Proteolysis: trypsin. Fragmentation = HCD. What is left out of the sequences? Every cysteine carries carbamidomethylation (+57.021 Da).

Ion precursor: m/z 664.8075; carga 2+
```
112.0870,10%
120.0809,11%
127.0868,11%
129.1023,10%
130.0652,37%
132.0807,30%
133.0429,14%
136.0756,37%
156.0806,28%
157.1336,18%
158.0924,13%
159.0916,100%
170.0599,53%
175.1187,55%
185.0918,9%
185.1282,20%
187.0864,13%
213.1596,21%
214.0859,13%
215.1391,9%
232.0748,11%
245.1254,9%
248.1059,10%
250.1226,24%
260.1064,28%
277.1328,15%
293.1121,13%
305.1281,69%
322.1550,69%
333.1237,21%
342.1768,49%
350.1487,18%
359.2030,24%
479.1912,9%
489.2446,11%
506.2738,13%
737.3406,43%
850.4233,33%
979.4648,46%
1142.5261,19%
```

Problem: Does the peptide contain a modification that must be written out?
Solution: No, none to report.

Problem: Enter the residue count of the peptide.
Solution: 10 residues long.

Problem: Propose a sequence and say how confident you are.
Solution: WYEIACFPSR
Confidence: 99%
Runners-up: n/a

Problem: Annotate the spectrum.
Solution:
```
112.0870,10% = imm. R-NH3
120.0809,11% = imm. F
127.0868,11% = unassigned
129.1023,10% = unassigned
130.0652,37% = unassigned
132.0807,30% = unassigned
133.0429,14% = imm. C(cam)
136.0756,37% = imm. Y
156.0806,28% = unassigned
157.1336,18% = int. IA-CO
158.0924,13% = y1-NH3
159.0916,100% = imm. W
170.0599,53% = unassigned
175.1187,55% = y1
185.0918,9% = int. PS
185.1282,20% = int. IA
187.0864,13% = unassigned
213.1596,21% = unassigned
214.0859,13% = unassigned
215.1391,9% = unassigned
232.0748,11% = int. AC
245.1254,9% = y2-NH3
248.1059,10% = unassigned
250.1226,24% = unassigned
260.1064,28% = unassigned
277.1328,15% = unassigned
293.1121,13% = int. YE
305.1281,69% = unassigned
322.1550,69% = a2
333.1237,21% = unassigned
342.1768,49% = y3-NH3
350.1487,18% = b2
359.2030,24% = y3
479.1912,9% = b3
489.2446,11% = y4-NH3
506.2738,13% = y4
737.3406,43% = y6
850.4233,33% = y7
979.4648,46% = y8
1142.5261,19% = y9
```

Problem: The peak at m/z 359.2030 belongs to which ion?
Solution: m/z 359.2030 = y3; the last 3 residues (PSR), charge 1+.